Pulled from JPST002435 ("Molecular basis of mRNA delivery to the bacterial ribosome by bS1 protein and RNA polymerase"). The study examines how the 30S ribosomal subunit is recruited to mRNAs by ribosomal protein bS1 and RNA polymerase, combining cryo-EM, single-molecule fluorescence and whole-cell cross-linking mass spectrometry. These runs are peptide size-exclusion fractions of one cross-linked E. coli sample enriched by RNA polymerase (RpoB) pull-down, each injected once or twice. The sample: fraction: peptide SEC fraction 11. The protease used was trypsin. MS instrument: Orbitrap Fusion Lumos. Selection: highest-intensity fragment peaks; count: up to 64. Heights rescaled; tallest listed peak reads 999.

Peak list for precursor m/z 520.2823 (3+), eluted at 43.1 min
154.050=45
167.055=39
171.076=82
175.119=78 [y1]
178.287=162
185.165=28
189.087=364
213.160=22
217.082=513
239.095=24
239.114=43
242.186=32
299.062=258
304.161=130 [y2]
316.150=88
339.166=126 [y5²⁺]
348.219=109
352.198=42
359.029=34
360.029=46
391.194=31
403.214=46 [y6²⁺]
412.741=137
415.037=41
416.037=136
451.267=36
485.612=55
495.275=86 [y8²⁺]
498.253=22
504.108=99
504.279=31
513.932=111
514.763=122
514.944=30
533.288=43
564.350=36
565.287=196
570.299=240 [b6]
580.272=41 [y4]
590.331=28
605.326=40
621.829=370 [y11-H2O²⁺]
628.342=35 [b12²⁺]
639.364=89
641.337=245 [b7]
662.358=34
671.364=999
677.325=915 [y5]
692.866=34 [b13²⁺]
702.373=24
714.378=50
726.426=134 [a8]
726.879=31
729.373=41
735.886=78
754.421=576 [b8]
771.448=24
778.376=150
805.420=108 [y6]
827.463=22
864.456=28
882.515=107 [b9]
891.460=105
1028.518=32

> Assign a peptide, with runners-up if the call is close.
{"RAAVGDALKPFEER": "99%"}

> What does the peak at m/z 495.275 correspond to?
The ion y8²⁺ gives the peak at m/z 495.275; it corresponds to the last 8 residues (ALKPFEER), charge 2+.